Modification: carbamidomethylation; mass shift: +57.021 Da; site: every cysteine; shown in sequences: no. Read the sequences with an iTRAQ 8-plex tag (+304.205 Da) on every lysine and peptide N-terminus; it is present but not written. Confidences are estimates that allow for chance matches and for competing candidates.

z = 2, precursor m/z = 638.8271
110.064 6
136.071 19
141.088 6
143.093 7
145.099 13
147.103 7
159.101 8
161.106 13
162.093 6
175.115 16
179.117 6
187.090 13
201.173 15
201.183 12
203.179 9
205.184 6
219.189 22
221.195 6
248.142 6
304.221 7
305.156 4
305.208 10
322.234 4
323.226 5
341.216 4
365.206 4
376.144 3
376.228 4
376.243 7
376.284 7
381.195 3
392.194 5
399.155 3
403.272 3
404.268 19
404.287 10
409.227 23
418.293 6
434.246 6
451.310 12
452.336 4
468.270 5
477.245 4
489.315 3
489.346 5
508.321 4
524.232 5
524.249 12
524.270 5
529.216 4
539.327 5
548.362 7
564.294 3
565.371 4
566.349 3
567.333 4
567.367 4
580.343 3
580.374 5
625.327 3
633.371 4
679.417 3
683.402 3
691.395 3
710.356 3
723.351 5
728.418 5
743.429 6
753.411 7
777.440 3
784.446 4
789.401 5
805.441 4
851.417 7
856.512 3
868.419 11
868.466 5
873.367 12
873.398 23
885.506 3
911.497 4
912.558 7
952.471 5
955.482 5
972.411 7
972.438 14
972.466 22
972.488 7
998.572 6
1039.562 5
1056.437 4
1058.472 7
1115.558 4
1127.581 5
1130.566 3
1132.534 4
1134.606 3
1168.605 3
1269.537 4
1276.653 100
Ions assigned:
* 305.156 = y2-NH3
* 376.284 = a1
* 392.194 = y3-NH3
* 404.287 = b1
* 409.227 = y3
* 524.249 = y4
* 567.333 = b2
* 753.411 = b4
* 868.419 = b5
* 873.367 = y7
* 955.482 = b6
* 1276.653 = p
Match: VYADDSFR [very likely, 90%]
Modifications: only the fixed ones
Molecular formula: C50[13C]7H85N14[15N]O18
Matched intensity: 26%
Backbone bonds with an ion: 5 of 7
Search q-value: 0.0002
Protein's organism: Arachis hypogaea
Precursor neutral mass: 1275.640 Da
Residues the ladder does not order: A3-D4, F7-R8

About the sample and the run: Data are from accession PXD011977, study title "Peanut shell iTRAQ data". Organism of origin: Arachis hypogaea. Sample conditions: run type: fraction series; material: shell; extract: high-pH reversed-phase peptide fraction; itraq channels: mixed treatment conditions. The digesting enzyme was trypsin. The peptides were measured on TripleTOF 5600.